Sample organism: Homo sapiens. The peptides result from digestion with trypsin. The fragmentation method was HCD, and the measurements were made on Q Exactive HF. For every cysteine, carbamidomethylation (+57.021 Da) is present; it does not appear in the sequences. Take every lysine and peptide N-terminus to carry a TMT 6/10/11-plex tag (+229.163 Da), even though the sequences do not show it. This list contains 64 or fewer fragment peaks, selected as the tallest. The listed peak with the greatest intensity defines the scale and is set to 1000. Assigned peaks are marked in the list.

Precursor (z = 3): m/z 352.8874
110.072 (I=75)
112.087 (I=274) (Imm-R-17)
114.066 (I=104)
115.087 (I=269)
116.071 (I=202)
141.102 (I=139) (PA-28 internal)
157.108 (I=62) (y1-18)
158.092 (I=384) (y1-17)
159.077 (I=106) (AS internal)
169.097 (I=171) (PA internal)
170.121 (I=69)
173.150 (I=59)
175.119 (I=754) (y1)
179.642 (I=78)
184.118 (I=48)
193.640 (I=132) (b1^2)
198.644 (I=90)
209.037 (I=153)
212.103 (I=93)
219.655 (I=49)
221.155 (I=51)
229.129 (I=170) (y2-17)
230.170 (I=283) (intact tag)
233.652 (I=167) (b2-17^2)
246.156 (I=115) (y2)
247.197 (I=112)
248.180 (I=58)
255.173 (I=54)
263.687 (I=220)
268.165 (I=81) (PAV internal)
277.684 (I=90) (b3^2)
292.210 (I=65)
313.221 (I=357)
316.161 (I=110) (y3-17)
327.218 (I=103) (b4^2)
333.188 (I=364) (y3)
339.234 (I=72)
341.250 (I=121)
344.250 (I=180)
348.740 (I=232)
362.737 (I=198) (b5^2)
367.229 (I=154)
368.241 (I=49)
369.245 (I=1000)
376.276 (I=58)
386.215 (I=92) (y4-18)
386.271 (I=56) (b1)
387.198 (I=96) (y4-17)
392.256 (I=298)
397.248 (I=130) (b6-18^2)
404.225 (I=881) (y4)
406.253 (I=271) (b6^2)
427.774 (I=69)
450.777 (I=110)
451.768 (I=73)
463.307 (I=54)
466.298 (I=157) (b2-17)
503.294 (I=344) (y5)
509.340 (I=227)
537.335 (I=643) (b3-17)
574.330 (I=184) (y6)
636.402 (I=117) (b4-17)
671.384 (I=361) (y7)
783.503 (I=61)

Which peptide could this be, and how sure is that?
RPAVASAR [0.90]

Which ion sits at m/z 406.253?
You are looking at b6^2 at m/z 406.253, which corresponds to the first 6 residues (RPAVAS), charge 2+.

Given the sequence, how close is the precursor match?
The m/z calculates to 352.8874, so the error is +0.1 ppm.

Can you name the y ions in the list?
y1, y2, y3, y4, y5, y6 and y7.